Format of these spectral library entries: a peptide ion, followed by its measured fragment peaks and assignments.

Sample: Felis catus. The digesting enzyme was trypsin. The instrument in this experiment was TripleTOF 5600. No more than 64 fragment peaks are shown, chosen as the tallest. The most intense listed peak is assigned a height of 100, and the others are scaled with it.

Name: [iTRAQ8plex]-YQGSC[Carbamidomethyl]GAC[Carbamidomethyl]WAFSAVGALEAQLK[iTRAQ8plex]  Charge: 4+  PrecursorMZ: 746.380
130.065 25
132.079 11
133.042 15 immonium C(cam)
143.111 11
145.110 10
147.111 10
159.091 63 immonium W
159.101 19
201.183 27
203.187 10
205.193 17
217.098 12
219.194 16
221.199 10
223.197 9
228.140 11
242.153 11
288.134 17
305.211 29 intact tag
311.137 12
314.157 10
357.177 10
418.156 12 AC[Carbamidomethyl]W internal
418.291 15
434.253 12
440.271 11
442.224 9
451.316 100 y1
457.239 9
468.278 33 b1
514.265 11
547.343 22
564.396 29 y2
564.418 30
586.291 10
596.345 23 b2
598.390 13
653.366 9 b3
675.444 18 y3-NH3
740.386 21 b4
752.434 9
757.466 12
763.501 19 y4
870.535 10
870.569 16
872.418 12 a5
874.527 12 y5-H2O
900.419 16 b5
957.436 18 b6
957.476 16
959.491 9
962.574 19
1000.492 15
1010.451 10 b7-H2O
1017.602 11
1017.648 10
1028.459 30 b7
1028.496 30
1051.516 9
1063.628 9
1097.517 13
1188.445 11
1188.503 48 b8
1188.536 12
Est. probability: 99%

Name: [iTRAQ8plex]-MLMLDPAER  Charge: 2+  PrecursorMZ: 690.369
110.072 6
136.078 3
141.098 9
143.094 3
143.103 4
145.104 3
147.111 3
159.104 3
166.105 4
175.119 26 y1
201.173 6
201.185 11
203.184 5
219.193 8
243.137 3
255.089 8
257.092 5
298.139 3 PAE internal
304.227 3
305.207 7
376.233 3
408.259 4 a1
434.272 3
436.252 18 b1
436.276 4
451.327 5
455.224 7 y4-NH3
472.252 100 y4
473.237 8
549.319 3
549.338 4 b2
549.357 4
669.359 4
680.362 5
681.387 4
770.382 5
770.411 4
775.410 3
793.473 3 b4
846.462 3
908.487 13 b5
909.446 3
909.470 8
909.511 6
944.501 6
945.478 6
945.524 3
961.343 3
983.545 3
1075.511 3
1076.523 13
1076.558 11
1076.608 7
1076.647 3
1110.555 3
1161.575 4
1162.537 3
1234.600 3
1238.652 3
1240.686 3
1380.520 4
1380.570 4
1380.767 18
1380.822 12
Est. probability: 99%

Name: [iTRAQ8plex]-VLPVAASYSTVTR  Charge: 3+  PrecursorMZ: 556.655
136.071 20
136.080 15
141.099 12
143.102 16
147.113 9
158.094 11 y1-NH3
166.105 16
169.134 26
173.133 8
175.117 37 y1
197.128 18
201.181 21
201.192 8
212.104 8
219.189 12
219.199 12
223.105 17
260.144 16
268.171 8
276.164 11 y2
288.141 10
304.231 10
305.207 25
305.212 8 intact tag
305.230 6
307.706 7
307.724 7
376.281 11 a1
403.265 6
403.287 7
404.276 84 b1
404.293 15
418.294 29
421.184 7
432.255 7
434.252 12
451.317 22
468.280 8
475.318 15
476.273 7 y4
476.297 7
489.366 6 a2
516.355 6
517.367 100 b2
518.344 7
518.383 9
534.283 12
547.347 6
563.308 19 y5
563.329 14
565.347 7
668.333 6
713.461 7
713.480 18 b4
726.354 11
726.379 11 y6
726.429 7
813.402 15 y7
813.424 19
884.424 18 y8
884.477 11
955.480 25 y9
955.519 14
1111.672 7
Est. probability: 99%